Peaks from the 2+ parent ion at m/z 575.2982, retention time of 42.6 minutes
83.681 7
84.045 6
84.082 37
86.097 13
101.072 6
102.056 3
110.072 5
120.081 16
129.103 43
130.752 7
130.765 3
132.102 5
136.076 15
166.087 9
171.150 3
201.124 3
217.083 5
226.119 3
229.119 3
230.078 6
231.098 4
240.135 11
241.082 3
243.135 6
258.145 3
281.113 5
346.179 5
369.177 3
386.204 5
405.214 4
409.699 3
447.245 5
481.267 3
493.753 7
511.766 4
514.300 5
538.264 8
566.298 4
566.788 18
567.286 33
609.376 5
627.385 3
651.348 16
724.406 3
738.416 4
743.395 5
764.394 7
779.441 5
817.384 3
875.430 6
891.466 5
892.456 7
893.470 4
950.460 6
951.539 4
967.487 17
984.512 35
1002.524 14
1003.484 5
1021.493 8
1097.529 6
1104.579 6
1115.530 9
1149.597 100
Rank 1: KEQKLQNDF
ID confidence: 99%
Other candidates: none in contention
Error: -0.6 ppm
Intensity explained: 55%
Bonds covered: 7 of 8
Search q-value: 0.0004
Protein match: Homeobox protein cut-like 1 (CUX1, P39880)
Protein's organism: Homo sapiens
Residues whose order the peaks leave open: Q6-N7
Ion assignments: 84.045 is Imm-E-H2O | 84.082 is Imm-K-NH3 | 86.097 is Imm-L/I | 101.072 is Imm-Q | 102.056 is Imm-E | 120.081 is Imm-F | 166.087 is y1 | 240.135 is b2-H2O | 258.145 is b2 | 281.113 is y2 | 369.177 is b3-NH3 | 386.204 is b3 | 514.300 is b4 | 566.298 is p-H2O++ | 566.788 is p-NH3++ | 609.376 is b5-H2O | 627.385 is b5 | 738.416 is b6-NH3 | 764.394 is y6 | 875.430 is y7-NH3 | 892.456 is y7 | 967.487 is b8-NH3 | 984.512 is b8 | 1003.484 is y8-H2O | 1021.493 is y8 | 1149.597 is p

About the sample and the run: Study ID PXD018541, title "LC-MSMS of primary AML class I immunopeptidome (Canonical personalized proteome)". The sample material stems from Homo sapiens. Experimental condition: material: xenograft tumor from NSG mouse; clinical group: acute myeloid leukemia; extract: MHC class I peptides. Note that the peptides were measured with no protease digestion. Acquired on Q Exactive HF.